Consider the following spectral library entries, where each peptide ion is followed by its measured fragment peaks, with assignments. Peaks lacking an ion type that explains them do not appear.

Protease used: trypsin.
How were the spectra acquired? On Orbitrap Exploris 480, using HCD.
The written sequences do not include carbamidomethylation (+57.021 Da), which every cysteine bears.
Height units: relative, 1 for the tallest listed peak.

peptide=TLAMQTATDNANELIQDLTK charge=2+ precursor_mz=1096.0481
101.071 [0.12] <imm(Q)> / 147.112 [0.20] <y1> / 175.090 [0.12] <int AM-CO> / 187.144 [0.24] <a2> / 203.084 [0.12] <int AM>
212.103 [0.10] <int QT-H2O> / 215.138 [0.51] <b2> / 230.113 [0.35] <int QT> / 248.159 [0.19] <y2> / 260.105 [0.20] <int MQ>
286.176 [1.00] <b3> / 331.142 [0.14] <int AMQ> / 361.242 [0.16] <y3> / 417.216 [0.24] <b4> / 432.194 [0.11] <int AMQT>
476.270 [0.36] <y4> / 545.273 [0.16] <b5> / 587.306 [0.13] <y5-NH3> / 604.333 [0.56] <y5> / 628.308 [0.15] <b6-H2O>
699.356 [0.17] <b7-H2O> / 717.416 [0.40] <y6> / 830.508 [0.21] <y7> / 879.435 [0.14] <y16-NH3 2+> / 959.535 [0.15] <y8>
980.477 [0.12] <y18-NH3 2+> / 1073.588 [0.31] <y9> / 1087.536 [0.16] <parent-NH3 2+> / 1118.515 [0.09] <b11> / 1144.620 [0.27] <y10>
1258.661 [0.31] <y11> / 1373.691 [0.38] <y12> / 1456.709 [0.09] <y13-H2O> / 1457.711 [0.13] <y13-NH3> / 1474.735 [0.90] <y13>
1528.766 [0.14] <y14-NH3> / 1545.776 [0.62] <y14> / 1629.807 [0.10] <y15-NH3> / 1646.828 [0.71] <y15> / 1757.857 [0.23] <y16-NH3>
1774.860 [0.10] <y16>
ID confidence: near certain, 99%

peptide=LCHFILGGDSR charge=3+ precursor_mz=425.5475
110.071 [0.18] <imm(H)> / 120.081 [0.87] <imm(F)> / 175.119 [0.36] <y1> / 262.150 [0.67] <y2> / 411.179 [0.30] <b3>
491.220 [1.00] <y5> / 530.255 [0.21] <a4> / 558.247 [0.43] <b4> / 604.306 [0.45] <y6> / 671.332 [0.24] <b5>
ID confidence: near certain, 99%

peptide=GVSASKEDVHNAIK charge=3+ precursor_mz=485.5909
102.055 [0.04] <imm(E)> / 110.071 [0.17] <imm(H)> / 129.102 [1.00] <a2> / 130.086 [0.09] <y1-NH3> / 131.081 [0.05] <int SA-CO>
147.113 [0.13] <y1> / 157.097 [0.15] <b2> / 159.076 [0.04] <int SA> / 216.134 [0.06] <a3> / 226.118 [0.02] <b3-H2O>
244.131 [0.03] <b3> / 260.197 [0.03] <y2> / 341.205 [0.06] <y6 2+> / 433.561 [0.07] <y12 3+> / 445.279 [0.03] <y4>
454.237 [0.05] <y8-H2O 2+> / 497.237 [0.05] <b10-NH3 2+> / 527.291 [0.03] <y9 2+> / 562.777 [0.05] <b11 2+> / 570.803 [0.10] <y10 2+>
582.340 [0.04] <y5> / 598.287 [0.03] <b12 2+> / 606.315 [0.07] <y11 2+> / 640.833 [0.04] <y12-H2O 2+> / 641.328 [0.04] <b7-H2O>
649.837 [0.32] <y12 2+> / 774.367 [0.04] <b8> / 796.426 [0.03] <y7> / 925.467 [0.06] <y8>
ID confidence: near certain, 99%

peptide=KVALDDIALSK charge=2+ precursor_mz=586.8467
101.107 [0.06] <a1> / 129.102 [1.00] <y1-H2O> / 130.086 [0.06] <y1-NH3> / 147.113 [0.13] <y1> / 211.143 [0.04] <b2-NH3>
228.170 [0.07] <b2> / 234.145 [0.15] <y2> / 347.228 [0.05] <y3> / 415.181 [0.04] <int ALDD> / 418.265 [0.06] <y4>
531.348 [0.05] <y5> / 578.328 [0.11] <parent-NH3 2+> / 642.346 [0.04] <b6> / 646.375 [0.05] <y6> / 761.402 [0.09] <y7>
826.467 [0.08] <b8> / 874.485 [0.10] <y8> / 939.554 [0.05] <b9> / 945.524 [0.52] <y9> / 1044.594 [0.21] <y10>
ID confidence: near certain, 99%